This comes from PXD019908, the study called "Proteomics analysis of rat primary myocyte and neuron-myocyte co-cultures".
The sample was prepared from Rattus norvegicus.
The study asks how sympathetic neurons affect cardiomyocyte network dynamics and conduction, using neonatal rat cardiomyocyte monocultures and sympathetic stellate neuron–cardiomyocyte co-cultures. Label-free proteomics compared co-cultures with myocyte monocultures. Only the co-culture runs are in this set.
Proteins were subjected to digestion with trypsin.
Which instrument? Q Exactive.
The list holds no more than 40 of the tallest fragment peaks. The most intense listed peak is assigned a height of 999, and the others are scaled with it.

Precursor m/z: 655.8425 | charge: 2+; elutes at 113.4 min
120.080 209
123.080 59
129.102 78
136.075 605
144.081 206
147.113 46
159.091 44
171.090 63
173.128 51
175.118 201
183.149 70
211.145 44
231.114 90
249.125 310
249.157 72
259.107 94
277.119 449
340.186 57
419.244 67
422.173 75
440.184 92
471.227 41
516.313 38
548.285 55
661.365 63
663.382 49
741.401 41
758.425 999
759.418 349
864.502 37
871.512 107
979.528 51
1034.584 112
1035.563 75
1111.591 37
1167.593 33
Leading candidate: EFYIPLEMLR
Match probability: 99%
Molecular formula: C62H95N13O16S
Calculated mass: 1309.6740 Da
Intensity explained: 73%
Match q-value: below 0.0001
Source protein: Phosphatidylinositol 4-kinase alpha (Pi4ka, O08662)
Position in protein: 315-324
Annotated peaks:
120.080 209 F immonium
123.080 59 ?
129.102 78 ?
136.075 605 Y immonium
144.081 206 ?
147.113 46 ?
159.091 44 ?
171.090 63 ?
173.128 51 ?
175.118 201 y1
183.149 70 internal IP-CO
211.145 44 internal IP
231.114 90 ?
249.125 310 a2
249.157 72 ?
259.107 94 b2-H2O
277.119 449 b2
340.186 57 internal PLE
419.244 67 y3
422.173 75 b3-H2O
440.184 92 b3
471.227 41 internal PLEM
516.313 38 ?
548.285 55 y4
661.365 63 y5
663.382 49 ?
741.401 41 y6-NH3
758.425 999 y6
759.418 349 ?
864.502 37 ?
871.512 107 y7
979.528 51 ?
1034.584 112 y8
1035.563 75 ?
1111.591 37 ?
1167.593 33 ?